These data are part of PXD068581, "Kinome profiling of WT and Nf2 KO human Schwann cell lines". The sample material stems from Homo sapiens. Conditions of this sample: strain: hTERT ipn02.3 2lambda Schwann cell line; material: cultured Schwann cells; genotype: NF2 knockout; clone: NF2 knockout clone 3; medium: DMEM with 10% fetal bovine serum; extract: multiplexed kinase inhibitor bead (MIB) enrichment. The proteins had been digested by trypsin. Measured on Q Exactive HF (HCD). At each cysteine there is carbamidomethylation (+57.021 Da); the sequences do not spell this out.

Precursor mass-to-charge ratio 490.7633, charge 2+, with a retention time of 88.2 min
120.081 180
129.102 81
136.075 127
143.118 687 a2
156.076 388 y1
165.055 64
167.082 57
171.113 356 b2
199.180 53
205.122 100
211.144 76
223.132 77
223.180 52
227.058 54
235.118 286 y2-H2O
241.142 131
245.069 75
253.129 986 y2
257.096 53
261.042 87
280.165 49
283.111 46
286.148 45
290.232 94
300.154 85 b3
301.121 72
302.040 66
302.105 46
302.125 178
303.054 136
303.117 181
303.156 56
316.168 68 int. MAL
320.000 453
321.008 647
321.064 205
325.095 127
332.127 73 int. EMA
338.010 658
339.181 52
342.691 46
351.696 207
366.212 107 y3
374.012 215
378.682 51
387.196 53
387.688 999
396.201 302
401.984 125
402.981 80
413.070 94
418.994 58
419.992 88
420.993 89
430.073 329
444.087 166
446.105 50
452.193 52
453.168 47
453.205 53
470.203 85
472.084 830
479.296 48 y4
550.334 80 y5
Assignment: GLEMALLPH
How sure: 99%
Modified residues: none
Chemical formula: C44H73N11O12S
Theoretical neutral mass: 979.5161 Da
Mass error: -4.1 ppm
Intensity explained: 27%
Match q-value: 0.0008
Source protein: Conserved oligomeric Golgi complex subunit 7 (COG7, P83436)
Observed mass: 979.512 Da
Residues whose order the peaks leave open: G1-L2